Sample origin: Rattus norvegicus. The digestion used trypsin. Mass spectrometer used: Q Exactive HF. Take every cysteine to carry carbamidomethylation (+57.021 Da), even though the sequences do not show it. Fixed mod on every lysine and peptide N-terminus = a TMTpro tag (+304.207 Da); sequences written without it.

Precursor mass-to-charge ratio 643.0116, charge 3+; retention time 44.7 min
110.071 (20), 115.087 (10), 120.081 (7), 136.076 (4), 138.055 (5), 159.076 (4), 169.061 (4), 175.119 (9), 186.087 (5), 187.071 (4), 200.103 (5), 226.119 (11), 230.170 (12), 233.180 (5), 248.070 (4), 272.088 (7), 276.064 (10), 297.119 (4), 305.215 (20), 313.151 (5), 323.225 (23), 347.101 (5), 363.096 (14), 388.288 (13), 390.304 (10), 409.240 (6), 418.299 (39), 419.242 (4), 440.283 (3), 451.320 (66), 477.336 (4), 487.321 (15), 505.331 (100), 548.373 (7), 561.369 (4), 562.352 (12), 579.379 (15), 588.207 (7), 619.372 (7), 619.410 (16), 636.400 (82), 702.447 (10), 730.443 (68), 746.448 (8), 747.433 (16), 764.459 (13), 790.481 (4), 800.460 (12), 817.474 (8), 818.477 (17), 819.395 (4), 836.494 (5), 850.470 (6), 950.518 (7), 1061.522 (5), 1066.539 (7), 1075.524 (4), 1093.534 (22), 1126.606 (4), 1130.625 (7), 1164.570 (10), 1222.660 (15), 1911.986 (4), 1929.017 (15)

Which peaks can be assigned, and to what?
451.320 = y1 +K, 579.379 = y2 +Q, 636.400 = y3 +G, 764.459 = y4 +Q, 950.518 = y6 +DA, 418.299 = b1 +I, 505.331 = b2 +S, 730.443 = b4 +PQ, 817.474 = b5 +S, 561.369 = y2-H2O, 562.352 = y2-NH3, 619.372 = y3-NH3, 746.448 = y4-H2O, 747.433 = y4-NH3, 818.477 = y5-NH3, 1093.534 = y7-NH3, 487.321 = b2-H2O, 390.304 = a1, 477.336 = a2, 702.447 = a4, 159.076 = internal DA-CO, 186.087 = internal QG, 187.071 = internal DA, 200.103 = internal AQ, 226.119 = internal PQ, 248.070 = internal SC, 276.064 = internal CD, 313.151 = internal SPQ, 347.101 = internal CDA, 363.096 = internal SCD, 588.207 = internal PQSCD, 305.215 = whole tag

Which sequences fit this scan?
ISPQSCDAQGQK, near certain